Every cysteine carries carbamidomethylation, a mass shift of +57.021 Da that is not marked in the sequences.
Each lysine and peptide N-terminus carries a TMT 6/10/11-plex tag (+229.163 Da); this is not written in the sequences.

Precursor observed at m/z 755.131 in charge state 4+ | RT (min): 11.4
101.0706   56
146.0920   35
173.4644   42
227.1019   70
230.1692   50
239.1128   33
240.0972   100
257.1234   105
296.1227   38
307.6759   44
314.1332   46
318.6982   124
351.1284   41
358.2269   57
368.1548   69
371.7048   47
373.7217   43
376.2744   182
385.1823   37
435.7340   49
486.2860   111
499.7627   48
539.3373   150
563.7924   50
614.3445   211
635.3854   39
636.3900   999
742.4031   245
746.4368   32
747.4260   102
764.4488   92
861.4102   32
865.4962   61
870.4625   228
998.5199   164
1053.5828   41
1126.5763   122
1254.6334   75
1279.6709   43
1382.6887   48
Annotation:
376.2744 → y1+ +K
539.3373 → y2+ +Y
636.3900 → y3+ +P
318.6982 → y3++
764.4488 → y4+ +Q
865.4962 → y5+ +T
1053.5828 → y7+ +ST
1279.6709 → y9+ +PE
358.2269 → b1+ +Q
486.2860 → b2+ +Q
614.3445 → b3+ +Q
742.4031 → b4+ +Q
870.4625 → b5+ +Q
998.5199 → b6+ +Q
1126.5763 → b7+ +Q
1254.6334 → b8+ +Q
1382.6887 → b9+ +Q
746.4368 → y4-H2O+
747.4260 → y4-NH3+
227.1019 → internal PE
257.1234 → internal QQ
296.1227 → internal PES-H2O
314.1332 → internal PES
385.1823 → internal QQQ
101.0706 → immonium Q
230.1692 → cleaved tag
Ranking:
1. QQQQQQQQQQNNPESTTQPYK [firm, 99%]
Explained intensity: 84%
Bonds covered: 16 of 20
Source protein: F-box domain-containing protein (CTHT_0006740, G0RYH8)
Measured neutral mass: 3016.495 Da

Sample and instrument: The sample was obtained from Thermochaetoides thermophila. Digest: trypsin. The fragmentation method was HCD, and the measurements were made on Q Exactive Plus.